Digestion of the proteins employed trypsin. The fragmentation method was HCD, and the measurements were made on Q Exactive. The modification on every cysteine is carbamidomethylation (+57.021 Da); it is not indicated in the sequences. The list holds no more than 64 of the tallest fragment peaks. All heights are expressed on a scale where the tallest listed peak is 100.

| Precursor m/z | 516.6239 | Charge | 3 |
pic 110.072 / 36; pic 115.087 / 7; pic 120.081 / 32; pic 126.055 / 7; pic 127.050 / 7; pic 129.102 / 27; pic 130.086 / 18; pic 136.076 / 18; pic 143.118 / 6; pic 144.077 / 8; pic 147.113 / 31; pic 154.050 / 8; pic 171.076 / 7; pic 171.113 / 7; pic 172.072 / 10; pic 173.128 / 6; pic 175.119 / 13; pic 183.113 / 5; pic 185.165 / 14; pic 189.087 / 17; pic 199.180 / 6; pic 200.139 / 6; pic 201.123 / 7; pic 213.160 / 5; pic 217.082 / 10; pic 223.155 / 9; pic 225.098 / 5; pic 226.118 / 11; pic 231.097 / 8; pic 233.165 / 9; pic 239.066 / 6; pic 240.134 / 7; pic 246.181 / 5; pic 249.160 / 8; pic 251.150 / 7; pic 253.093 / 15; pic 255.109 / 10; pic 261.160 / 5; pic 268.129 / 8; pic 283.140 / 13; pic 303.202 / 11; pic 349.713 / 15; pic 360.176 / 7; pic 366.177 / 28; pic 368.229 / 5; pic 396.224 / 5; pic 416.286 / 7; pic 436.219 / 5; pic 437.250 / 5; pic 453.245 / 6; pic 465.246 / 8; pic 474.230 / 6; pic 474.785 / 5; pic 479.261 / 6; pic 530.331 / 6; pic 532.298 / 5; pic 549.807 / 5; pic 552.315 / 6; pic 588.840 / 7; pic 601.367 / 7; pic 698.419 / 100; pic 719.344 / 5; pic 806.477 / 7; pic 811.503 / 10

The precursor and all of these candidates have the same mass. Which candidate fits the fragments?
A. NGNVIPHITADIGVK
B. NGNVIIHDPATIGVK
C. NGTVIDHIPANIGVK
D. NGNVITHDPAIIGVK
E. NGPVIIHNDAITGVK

C, namely NGTVIDHIPANIGVK. Match counts for b and y ions: 5 for A, 5 for B, 13 for C, 5 for D and 4 for E.

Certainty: 0.99
Fragment assignments:
immonium H	110.07
y1-H2O	129.10
y1-NH3	130.09
int(IG-CO)	143.12
a2	144.08
y1	147.11
int(IG)	171.11
b2	172.07
int(TV-CO)	173.13
int(TV-H2O)	183.11
int(VI-CO)	185.17
int(TV)	201.12
int(VI)	213.16
int(HI-CO)	223.16
int(DH-CO)	225.10
y2	246.18
int(HI)	251.15
int(DH)	253.09
b3-H2O	255.11
int(PAN)	283.14
y3	303.20
y7^2	349.71
b7-H2O^2	360.18
int(IDH)	366.18
int(IPAN)	396.22
y4	416.29
int(PANIG)	453.25
b9-H2O^2	465.25
y9^2	474.79
int(IDHI)	479.26
y5	530.33
y10^2	532.30
int(PANIGV)	552.32
y11^2	588.84
y6	601.37
y7	698.42
b7-H2O	719.34
y8	811.50